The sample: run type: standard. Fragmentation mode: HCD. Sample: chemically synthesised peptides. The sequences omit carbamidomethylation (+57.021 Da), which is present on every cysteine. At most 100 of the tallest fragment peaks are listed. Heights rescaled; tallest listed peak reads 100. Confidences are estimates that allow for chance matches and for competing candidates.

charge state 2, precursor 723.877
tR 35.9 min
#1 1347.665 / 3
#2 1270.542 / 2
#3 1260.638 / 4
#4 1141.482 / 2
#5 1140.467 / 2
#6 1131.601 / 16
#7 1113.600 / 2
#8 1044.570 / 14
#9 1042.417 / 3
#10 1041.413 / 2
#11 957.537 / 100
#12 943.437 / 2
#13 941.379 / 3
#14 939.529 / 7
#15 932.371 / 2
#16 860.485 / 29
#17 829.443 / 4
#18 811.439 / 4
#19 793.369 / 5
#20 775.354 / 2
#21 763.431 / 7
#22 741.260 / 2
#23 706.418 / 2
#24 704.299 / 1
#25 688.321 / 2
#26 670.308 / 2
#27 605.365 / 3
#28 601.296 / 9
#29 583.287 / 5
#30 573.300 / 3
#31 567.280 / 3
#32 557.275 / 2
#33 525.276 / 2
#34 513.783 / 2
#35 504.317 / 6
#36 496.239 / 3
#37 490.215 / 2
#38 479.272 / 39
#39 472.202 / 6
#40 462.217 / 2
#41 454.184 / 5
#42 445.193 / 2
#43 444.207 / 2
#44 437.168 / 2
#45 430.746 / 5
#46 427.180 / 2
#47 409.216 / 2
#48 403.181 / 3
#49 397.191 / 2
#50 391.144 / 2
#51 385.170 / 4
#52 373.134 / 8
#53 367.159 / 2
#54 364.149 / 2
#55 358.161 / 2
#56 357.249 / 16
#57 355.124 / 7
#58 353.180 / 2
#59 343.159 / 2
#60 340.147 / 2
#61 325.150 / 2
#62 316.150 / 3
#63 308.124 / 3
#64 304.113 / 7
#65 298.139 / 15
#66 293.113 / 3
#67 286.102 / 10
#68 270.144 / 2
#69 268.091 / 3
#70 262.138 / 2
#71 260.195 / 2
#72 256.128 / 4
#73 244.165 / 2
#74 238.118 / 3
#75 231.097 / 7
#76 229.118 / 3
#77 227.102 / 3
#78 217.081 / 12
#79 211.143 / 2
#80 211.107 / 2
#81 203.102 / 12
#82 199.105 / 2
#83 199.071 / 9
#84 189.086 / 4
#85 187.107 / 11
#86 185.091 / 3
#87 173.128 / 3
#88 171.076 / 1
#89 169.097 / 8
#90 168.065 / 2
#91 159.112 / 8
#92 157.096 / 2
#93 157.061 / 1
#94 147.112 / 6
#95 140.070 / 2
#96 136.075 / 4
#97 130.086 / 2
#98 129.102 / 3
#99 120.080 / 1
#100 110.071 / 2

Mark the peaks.
147.112 (y(1)) | 260.195 (y(2)) | 357.249 (y(3)) | 504.317 (y(4)) | 605.365 (y(5)) | 706.418 (y(6)) | 763.431 (y(7)) | 860.485 (y(8)) | 430.746 (y(8) 2+) | 957.537 (y(9)) | 479.272 (y(9) 2+) | 1044.570 (y(10)) | 1131.601 (y(11)) | 1260.638 (y(12)) | 1347.665 (y(13)) | 187.107 (b(2)) | 316.150 (b(3)) | 403.181 (b(4)) | 490.215 (b(5)) | 943.437 (b(10)) | 129.102 (y(1)-H2O) | 130.086 (y(1)-NH3) | 939.529 (y(9)-H2O) | 513.783 (y(10)-H2O 2+) | 1113.600 (y(11)-H2O) | 169.097 (b(2)-H2O) | 298.139 (b(3)-H2O) | 385.170 (b(4)-H2O) | 472.202 (b(5)-H2O) | 159.112 (a(2)) | 462.217 (a(5)) | 157.096 (internal SP-CO) | 185.091 (internal SP) | 189.086 (internal SE-CO) | 199.071 (internal SE-H2O) | 203.102 (internal TT) | 211.143 (internal PL) | 217.081 (internal SE) | 238.118 (internal PGT-H2O) | 256.128 (internal PGT) | 286.102 (internal SES-H2O) | 304.113 (internal SES) | 353.180 (internal PPGT) | 391.144 (internal SESS) | 601.296 (internal PPGTTF) | 120.080 (immonium F)

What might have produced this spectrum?
VSESSPPGTTFPLK
How sure: high

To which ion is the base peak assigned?
Peak m/z 957.537 -> y(9): the last 9 residues (PPGTTFPLK), charge 1+.

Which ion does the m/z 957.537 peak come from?
The peak at m/z 957.537 is y(9): the last 9 residues (PPGTTFPLK), charge 1+.

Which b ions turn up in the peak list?
b2, b3, b4, b5 and b10.

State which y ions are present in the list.
y1, y2, y3, y4, y5, y6, y7, y8, y9, y10, y11, y12 and y13.